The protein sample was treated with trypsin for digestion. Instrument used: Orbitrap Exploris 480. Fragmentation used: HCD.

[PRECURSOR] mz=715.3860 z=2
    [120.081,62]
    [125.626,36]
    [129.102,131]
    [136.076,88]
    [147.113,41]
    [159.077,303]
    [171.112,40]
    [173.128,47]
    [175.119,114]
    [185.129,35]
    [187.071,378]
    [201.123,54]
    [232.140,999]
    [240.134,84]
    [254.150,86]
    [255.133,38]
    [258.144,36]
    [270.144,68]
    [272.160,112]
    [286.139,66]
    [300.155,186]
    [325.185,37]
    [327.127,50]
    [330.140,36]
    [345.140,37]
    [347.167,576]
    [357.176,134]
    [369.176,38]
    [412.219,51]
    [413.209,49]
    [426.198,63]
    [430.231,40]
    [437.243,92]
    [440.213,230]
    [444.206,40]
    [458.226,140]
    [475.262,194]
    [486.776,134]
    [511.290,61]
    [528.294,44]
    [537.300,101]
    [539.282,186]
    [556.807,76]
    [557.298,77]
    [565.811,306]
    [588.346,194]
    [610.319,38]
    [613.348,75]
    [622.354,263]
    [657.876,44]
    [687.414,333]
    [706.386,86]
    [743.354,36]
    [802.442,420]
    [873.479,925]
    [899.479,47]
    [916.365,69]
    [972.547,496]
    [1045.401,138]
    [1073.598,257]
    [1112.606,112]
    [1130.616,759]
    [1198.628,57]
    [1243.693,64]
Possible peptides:
* DALGTVADVIKDGR (99%)
PTMs: none
Formula: C60H104N18O22
Calculated mass: 1428.7573 Da
Mass error: +0.1 ppm
Precursor neutral mass: 1428.757 Da
Order taken from the database: none
Peak labels:
159.08 a2
171.11 int. LG
173.13 int. TV-CO
175.12 y1
185.13 int. AL
187.07 b2
201.12 int. TV
232.14 y2
240.13 int. GTV-H2O
258.14 int. GTV
272.16 a3
286.14 int. VAD
300.16 b3
330.14 y3-NH3
347.17 y3
357.18 b4
430.23 a5
437.24 y8++
440.21 b5-H2O
458.23 b5
475.26 y4
486.78 y9++
528.29 y10-H2O++
537.30 y10++
539.28 b6-H2O
556.81 y11-H2O++
557.30 b6
565.81 y11++
588.35 y5
610.32 b7-H2O
613.35 y12-H2O++
622.35 y12++
657.88 y13++
687.41 y6
706.39 prec-H2O++
743.35 b8
802.44 y7
873.48 y8
972.55 y9
1073.60 y10
1112.61 y11-H2O
1130.62 y11
1198.63 b12
1243.69 y12